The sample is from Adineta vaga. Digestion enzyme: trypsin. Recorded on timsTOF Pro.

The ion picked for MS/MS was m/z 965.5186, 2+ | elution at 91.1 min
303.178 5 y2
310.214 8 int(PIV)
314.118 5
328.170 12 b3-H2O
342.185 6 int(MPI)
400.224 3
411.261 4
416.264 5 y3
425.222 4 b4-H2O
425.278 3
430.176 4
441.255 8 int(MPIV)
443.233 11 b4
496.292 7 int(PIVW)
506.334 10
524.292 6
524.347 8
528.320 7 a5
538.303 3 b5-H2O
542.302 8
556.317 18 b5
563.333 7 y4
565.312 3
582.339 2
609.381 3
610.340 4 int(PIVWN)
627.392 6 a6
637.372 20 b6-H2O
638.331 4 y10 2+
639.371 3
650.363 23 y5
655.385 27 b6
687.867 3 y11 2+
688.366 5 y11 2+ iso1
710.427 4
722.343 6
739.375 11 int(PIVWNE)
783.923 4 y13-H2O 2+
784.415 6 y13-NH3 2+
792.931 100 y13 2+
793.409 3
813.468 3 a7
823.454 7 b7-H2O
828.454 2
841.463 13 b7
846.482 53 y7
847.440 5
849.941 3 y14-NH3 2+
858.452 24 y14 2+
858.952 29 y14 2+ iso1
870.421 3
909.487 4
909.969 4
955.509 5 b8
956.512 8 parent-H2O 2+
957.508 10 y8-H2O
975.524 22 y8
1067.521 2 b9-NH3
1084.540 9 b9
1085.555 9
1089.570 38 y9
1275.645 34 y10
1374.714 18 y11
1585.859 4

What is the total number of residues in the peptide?
Residue count: 16.

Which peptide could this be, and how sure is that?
{"ITMPIVWNEPVSFLQR": "99%"}

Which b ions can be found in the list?
b4, b5, b6, b7, b8 and b9.

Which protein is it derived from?
Oxysterol-binding protein (EDS130_LOCUS15421, A0A814HL80, Adineta ricciae), residues 44 to 59; number of other genes with the same peptide: 6.